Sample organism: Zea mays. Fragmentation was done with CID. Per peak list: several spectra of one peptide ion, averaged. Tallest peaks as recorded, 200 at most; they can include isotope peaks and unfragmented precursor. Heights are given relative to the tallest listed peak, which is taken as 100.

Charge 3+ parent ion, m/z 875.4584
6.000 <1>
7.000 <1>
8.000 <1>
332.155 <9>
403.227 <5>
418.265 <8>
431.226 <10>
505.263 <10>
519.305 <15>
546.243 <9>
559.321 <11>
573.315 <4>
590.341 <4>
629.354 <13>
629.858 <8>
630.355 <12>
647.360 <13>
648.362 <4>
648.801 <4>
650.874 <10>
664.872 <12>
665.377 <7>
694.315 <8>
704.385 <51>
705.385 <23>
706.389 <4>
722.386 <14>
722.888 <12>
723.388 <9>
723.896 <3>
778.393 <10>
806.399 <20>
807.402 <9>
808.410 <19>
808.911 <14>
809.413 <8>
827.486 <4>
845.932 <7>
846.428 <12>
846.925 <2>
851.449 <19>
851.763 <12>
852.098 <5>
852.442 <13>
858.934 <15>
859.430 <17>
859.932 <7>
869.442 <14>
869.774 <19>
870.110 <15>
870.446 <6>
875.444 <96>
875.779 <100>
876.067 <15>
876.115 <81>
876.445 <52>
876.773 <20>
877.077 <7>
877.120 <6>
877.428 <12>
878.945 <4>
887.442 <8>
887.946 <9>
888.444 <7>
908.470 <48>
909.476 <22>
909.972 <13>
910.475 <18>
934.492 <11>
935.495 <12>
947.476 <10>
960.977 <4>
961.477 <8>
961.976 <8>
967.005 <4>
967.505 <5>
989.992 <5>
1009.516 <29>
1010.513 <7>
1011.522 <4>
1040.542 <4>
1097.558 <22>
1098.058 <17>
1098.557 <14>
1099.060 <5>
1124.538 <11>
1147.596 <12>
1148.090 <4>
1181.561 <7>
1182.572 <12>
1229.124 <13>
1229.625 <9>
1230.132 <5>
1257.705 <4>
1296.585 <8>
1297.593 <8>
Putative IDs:
1) APYVDFLKPIIADGDTGFGGATATVK (very strong)
Modified residues: none
Monoisotopic mass: 2623.3534 Da
Cleavages seen: 18 of 25
Order taken from the database: P2-Y3, F6-L7, P9-I11, A23-K26
Annotated peaks: 418.265 -> y4, 519.305 -> y5 +T, 590.341 -> y6 +A, 647.360 -> y7 +G, 704.385 -> y8 +G, 851.449 -> y9 +F, 908.470 -> y10 +G, 1009.516 -> y11 +T, 505.263 -> y11++, 1124.538 -> y12 +D, 1181.561 -> y13 +G, 1296.585 -> y14 +D, 648.801 -> y14++, 845.932 -> y18++, 1097.558 -> y22++, 851.763 -> y25+++ +PYV, 332.155 -> b3 +APY, 431.226 -> b4 +V, 546.243 -> b5 +D, 806.399 -> b7 +FL, 934.492 -> b8 +K, 1257.705 -> b11 +PII, 629.354 -> b11++, 664.872 -> b12++ +A, 722.386 -> b13++ +D, 808.410 -> b15++ +GD, 858.934 -> b16++ +T, 887.442 -> b17++ +G, 960.977 -> b18++ +F, 573.315 -> y6-NH3, 403.227 -> a4, 778.393 -> a7, 869.442 -> p-H2O+++, 875.444 -> p+++, 629.858 -> b11++ M+1, 630.355 -> b11++ M+2, 648.362 -> y7 M+1, 665.377 -> b12++ M+1, 705.385 -> y8 M+1, 706.389 -> y8 M+2, 722.888 -> b13++ M+1, 723.388 -> b13++ M+2, 723.896 -> b13++ M+3, 807.402 -> b7 M+1, 808.911 -> b15++ M+1, 809.413 -> b15++ M+2, 846.428 -> y18++ M+1, 846.925 -> y18++ M+2, 852.098 -> y25+++ M+1, 852.442 -> y25+++ M+2, 859.430 -> b16++ M+1, 859.932 -> b16++ M+2, 869.774 -> p-H2O+++ M+1, 870.110 -> p-H2O+++ M+2, 870.446 -> p-H2O+++ M+3, 875.779 -> p+++ M+1, 876.115 -> p+++ M+2, 876.445 -> p+++ M+3, 887.946 -> b17++ M+1, 888.444 -> b17++ M+2, 909.476 -> y10 M+1, 910.475 -> y10 M+2, 935.495 -> b8 M+1, 961.477 -> b18++ M+1, 961.976 -> b18++ M+2, 1010.513 -> y11 M+1, 1011.522 -> y11 M+2, 1098.058 -> y22++ M+1, 1098.557 -> y22++ M+2, 1099.060 -> y22++ M+3, 1297.593 -> y14 M+1